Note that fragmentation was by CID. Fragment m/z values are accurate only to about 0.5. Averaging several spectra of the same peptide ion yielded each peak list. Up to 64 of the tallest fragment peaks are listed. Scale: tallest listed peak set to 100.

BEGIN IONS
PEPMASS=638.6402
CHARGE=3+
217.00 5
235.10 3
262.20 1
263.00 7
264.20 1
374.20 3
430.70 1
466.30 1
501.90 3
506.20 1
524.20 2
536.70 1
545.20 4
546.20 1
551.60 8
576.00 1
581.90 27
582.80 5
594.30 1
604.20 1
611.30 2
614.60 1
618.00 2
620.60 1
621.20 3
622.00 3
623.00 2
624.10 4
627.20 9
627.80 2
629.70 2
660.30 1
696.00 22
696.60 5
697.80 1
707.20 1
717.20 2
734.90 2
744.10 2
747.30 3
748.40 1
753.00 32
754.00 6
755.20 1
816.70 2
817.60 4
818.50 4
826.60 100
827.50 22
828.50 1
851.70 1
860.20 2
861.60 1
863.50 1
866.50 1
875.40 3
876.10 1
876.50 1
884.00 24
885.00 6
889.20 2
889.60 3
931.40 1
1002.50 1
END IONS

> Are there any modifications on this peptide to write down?
The answer is yes: carbamidomethylation on C7.

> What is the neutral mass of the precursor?
It comes to 1912.899 Da, via (m/z − 1.00728) × 3.

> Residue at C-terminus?
Arginine [R].

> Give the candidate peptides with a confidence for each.
FDFNDIC[Carbamidomethyl]AAISDKLER (confident, 99%)

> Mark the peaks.
* 235.10 = a2+
* 263.00 = b2+
* 374.20 = y6++
* 501.90 = y9++
* 545.20 = y4+
* 546.20 = y4+ 13C
* 551.60 = y14+++
* 581.90 = y10++
* 621.20 = b5-H2O+
* 696.00 = y12++
* 747.30 = y6+
* 748.40 = y6+ 13C
* 753.00 = y13++
* 826.60 = y14++
* 884.00 = y15++

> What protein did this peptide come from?
Nucleoside triphosphate pyrophosphohydrolase (mazG, P0AEY3), residues 79 to 94.

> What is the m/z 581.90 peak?
Peak m/z 581.90 -> y10++: the last 10 residues (CAAISDKLER), charge 2+.

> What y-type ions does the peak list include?
y4, y6, y9, y10, y12, y13, y14 and y15.

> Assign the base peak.
What appears at m/z 826.60 is y14++, namely the last 14 residues (FNDICAAISDKLER), charge 2+.